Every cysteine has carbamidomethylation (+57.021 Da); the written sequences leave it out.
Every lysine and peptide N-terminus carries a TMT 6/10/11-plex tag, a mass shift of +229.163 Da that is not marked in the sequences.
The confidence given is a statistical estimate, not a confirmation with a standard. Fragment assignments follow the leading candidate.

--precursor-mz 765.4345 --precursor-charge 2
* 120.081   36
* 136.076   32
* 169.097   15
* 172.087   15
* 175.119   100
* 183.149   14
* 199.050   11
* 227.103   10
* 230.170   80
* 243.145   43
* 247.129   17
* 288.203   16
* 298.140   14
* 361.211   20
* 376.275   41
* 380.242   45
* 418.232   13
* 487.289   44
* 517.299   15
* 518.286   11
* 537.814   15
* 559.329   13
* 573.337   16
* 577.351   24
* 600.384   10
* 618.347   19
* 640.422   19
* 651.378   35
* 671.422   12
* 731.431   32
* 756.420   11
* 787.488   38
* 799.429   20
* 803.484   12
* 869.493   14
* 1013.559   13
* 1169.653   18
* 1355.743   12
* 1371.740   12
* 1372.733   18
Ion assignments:
ion	m/z
y1	175.119
cleaved tag	230.170
internal PEA	298.140
b1	361.211
b2	418.232
b3	517.299
y5	573.337
b4	618.347
b5	731.431
p-H2O²⁺	756.420
y7	799.429
y9	1013.559
y11	1169.653
b11	1355.743
Interpretation: MGVTIPEAVLDR [almost certain]
Modified residues: only the fixed ones
Elemental formula: C64[13C]4H117N16[15N]O20S
Error: +3.8 ppm
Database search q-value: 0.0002
Another precursor seems to contribute: TPVLYANDEQFPLGGSK/3 at m/z 765.42, with y1 376.275, y4 577.351, b4 640.422, y6 787.488, b5 803.484

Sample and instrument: Species of origin: Oceanidesulfovibrio marinus. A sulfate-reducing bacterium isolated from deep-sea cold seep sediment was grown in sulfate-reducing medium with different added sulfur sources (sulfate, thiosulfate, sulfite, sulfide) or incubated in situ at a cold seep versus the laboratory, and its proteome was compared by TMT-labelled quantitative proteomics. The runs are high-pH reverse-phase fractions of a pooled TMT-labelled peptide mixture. Sample details: run type: fraction series; strain: CS1; material: cells. Peptides were generated by digestion with trypsin. The measurements used Q Exactive Plus as the mass spectrometer and HCD for fragmentation.